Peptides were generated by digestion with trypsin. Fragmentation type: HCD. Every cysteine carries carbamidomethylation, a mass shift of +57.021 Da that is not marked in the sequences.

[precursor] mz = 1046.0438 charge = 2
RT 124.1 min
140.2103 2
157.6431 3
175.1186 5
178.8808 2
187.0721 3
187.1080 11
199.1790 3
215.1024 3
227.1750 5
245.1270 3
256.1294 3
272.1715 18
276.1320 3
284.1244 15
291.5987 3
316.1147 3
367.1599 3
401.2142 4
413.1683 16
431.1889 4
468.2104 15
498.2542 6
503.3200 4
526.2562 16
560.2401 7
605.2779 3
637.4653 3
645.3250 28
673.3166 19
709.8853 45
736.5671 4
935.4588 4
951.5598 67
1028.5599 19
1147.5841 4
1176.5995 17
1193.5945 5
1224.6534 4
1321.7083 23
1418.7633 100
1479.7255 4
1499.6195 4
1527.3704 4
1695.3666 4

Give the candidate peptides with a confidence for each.
FPGEELPPSADPALVAVEPR (99%)

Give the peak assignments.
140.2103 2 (none)
157.6431 3 (none)
175.1186 5 (y1)
178.8808 2 (none)
187.0721 3 (int(GE))
187.1080 11 (none)
199.1790 3 (none)
215.1024 3 (none)
227.1750 5 (none)
245.1270 3 (b2)
256.1294 3 (int(PSA))
272.1715 18 (y2)
276.1320 3 (none)
284.1244 15 (int(PGE))
291.5987 3 (none)
316.1147 3 (int(GEE))
367.1599 3 (none)
401.2142 4 (y3)
413.1683 16 (int(PGEE))
431.1889 4 (b4)
468.2104 15 (int(PPSAD))
498.2542 6 (none)
503.3200 4 (none)
526.2562 16 (none)
560.2401 7 (b5)
605.2779 3 (none)
637.4653 3 (none)
645.3250 28 (a6)
673.3166 19 (b6)
709.8853 45 (y14(2+))
736.5671 4 (none)
935.4588 4 (none)
951.5598 67 (y9)
1028.5599 19 (none)
1147.5841 4 (none)
1176.5995 17 (none)
1193.5945 5 (none)
1224.6534 4 (y12)
1321.7083 23 (y13)
1418.7633 100 (y14)
1479.7255 4 (none)
1499.6195 4 (none)
1527.3704 4 (none)
1695.3666 4 (none)

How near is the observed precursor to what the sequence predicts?
The mass error is +2.2 ppm, as the calculated m/z is 1046.0415.

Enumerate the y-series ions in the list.
y1, y2, y3, y9, y12, y13 and y14.

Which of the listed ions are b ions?
b2, b4, b5 and b6.